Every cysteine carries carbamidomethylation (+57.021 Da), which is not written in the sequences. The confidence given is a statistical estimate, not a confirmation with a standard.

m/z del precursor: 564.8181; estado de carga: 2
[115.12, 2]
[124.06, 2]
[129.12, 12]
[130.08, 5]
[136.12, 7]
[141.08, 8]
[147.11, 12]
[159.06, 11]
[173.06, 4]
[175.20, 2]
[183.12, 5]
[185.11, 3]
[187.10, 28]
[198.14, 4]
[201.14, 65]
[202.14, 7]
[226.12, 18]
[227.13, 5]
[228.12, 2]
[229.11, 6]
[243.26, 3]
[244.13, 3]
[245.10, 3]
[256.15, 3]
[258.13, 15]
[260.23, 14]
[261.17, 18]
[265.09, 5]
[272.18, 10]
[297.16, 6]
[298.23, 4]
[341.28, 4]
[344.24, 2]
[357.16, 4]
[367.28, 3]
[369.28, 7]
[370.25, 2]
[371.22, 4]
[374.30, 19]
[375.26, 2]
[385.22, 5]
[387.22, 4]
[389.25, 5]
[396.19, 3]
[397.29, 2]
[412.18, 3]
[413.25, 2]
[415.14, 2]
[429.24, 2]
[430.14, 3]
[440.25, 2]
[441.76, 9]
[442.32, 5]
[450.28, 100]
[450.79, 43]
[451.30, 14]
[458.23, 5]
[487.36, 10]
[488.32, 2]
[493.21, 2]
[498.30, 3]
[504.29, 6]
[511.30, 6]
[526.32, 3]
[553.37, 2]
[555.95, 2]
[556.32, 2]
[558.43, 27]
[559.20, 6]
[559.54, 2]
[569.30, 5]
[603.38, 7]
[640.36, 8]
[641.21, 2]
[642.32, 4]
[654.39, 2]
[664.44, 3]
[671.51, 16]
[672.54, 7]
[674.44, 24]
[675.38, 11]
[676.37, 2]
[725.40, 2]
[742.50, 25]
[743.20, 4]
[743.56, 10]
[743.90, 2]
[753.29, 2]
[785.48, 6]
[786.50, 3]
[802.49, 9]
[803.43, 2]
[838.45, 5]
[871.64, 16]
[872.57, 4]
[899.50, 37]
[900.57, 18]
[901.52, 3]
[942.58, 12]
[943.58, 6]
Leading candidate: GEAEAIAIINK
ID confidence: confident, 99%
Modifications: none; Chemical formula: C49H85N13O17; Share of listed intensity explained: 30%; Cleavages seen: 9 of 10; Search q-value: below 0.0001; Organism: Nitrosopumilus maritimus; Observed mass: 1127.622 Da; Residues whose order the peaks leave open: G1-E2
Fragment annotation:
m/z 187.10: b2
m/z 558.43: y5
m/z 742.50: y7
m/z 374.30: y3
m/z 261.17: y2
m/z 871.64: y8
m/z 671.51: y6
m/z 258.13: b3
m/z 129.12: y1-H2O
m/z 147.11: y1
m/z 942.58: y9
m/z 159.06: a2
m/z 487.36: y4
m/z 672.54: y6 isotope
m/z 943.58: y9 isotope
m/z 458.23: b5
m/z 872.57: y8 isotope
m/z 387.22: b4
m/z 642.32: b7
m/z 488.32: y4 isotope
m/z 553.37: b6-H2O
m/z 375.26: y3 isotope
m/z 440.25: b5-H2O

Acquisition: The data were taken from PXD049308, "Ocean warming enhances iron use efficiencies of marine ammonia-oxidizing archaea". The analysed material came from Nitrosopumilus maritimus SCM1. Experimental condition: strain: SCM1; material: whole cells; medium: trace metal clean medium with 1 mM ammonia. Digested with trypsin. Recorded on Orbitrap Fusion. The fragment scans are low resolution (about ±0.5 m/z).